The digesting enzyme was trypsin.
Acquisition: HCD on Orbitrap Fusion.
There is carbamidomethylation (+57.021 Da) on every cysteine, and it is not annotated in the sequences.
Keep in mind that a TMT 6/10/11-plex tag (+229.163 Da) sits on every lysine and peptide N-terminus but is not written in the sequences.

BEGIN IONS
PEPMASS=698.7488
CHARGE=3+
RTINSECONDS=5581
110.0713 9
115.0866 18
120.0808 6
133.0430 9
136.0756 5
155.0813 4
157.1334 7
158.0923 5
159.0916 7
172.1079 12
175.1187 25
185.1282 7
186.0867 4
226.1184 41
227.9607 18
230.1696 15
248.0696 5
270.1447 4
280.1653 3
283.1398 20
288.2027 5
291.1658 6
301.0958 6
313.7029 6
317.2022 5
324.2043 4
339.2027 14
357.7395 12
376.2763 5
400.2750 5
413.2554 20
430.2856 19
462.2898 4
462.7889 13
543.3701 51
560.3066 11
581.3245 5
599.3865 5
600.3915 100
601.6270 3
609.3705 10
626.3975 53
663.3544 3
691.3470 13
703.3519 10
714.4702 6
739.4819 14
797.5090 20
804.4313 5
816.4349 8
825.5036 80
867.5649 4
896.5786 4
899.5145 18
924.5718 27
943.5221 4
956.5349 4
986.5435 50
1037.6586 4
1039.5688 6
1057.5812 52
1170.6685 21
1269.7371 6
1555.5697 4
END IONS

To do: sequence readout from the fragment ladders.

Taking the precursor at m/z 698.7488 with its charge of 3+, we get a neutral mass of 2093.225 Da.

y ladder, read from the C-terminal end, beginning with water plus a proton (19.018):
y1 175.1187: +156.1009 = R
y2 288.2027: +113.0840 = L/I
y? 626.3975: +338.1948 = a gap (residues unknown)
y? 739.4819: +113.0844 = L/I
y? 899.5145: +160.0326 = C(+57.02)
y? 986.5435: +87.0290 = S
y? 1057.5812: +71.0377 = A
y? 1170.6685: +113.0873 = L/I
y? 1269.7371: +99.0686 = V
Step from the last y ion to MH+: 824.49 = a gap (residues unknown)

b series from the N-terminal end, starting value H+ (1.007):
b1 317.2022: +316.1949 = S with the terminal +229.16
b2 430.2856: +113.0834 = L/I
b3 543.3701: +113.0845 = L/I
b4 600.3915: +57.0214 = G
b6 825.5036: +225.1121 = possibly P + Q (order not shown)
b7 924.5718: +99.0682 = V
b8 1037.6586: +113.0868 = L/I

Reading, N- to C-terminus: SLLG<gap 225.1121>VLASCL<gap 338.1948>LR (unresolved stretches are given as masses). Any L could be I.

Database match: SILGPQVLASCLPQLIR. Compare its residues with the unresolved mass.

PQ weighs 225.111, for the gap of 225.1121.
PQL weighs 338.195, for the gap of 338.1948.
The whole peptide comes to 2093.223 Da, against 2093.225 measured.

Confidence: 99%
Fragment ions: imm C(cam) 133.04, internal GP 155.08, internal LA-28 157.13, y1-17 158.09, y1 175.12, internal LA 185.13, internal PQ 226.12, intact tag 230.17, internal SC 248.07, internal GPQ 283.14, y2 288.20, y5^2+ 313.70, b1 317.20, internal LPQ 339.20, b2 430.29, b3 543.37, b4 600.39, y5-17 609.37, y5 626.40, y6 739.48, a6 797.51, b6 825.50, a7 896.58, y7 899.51, b7 924.57, y8 986.54, b8 1037.66, y9-18 1039.57, y9 1057.58, y10 1170.67, y11 1269.74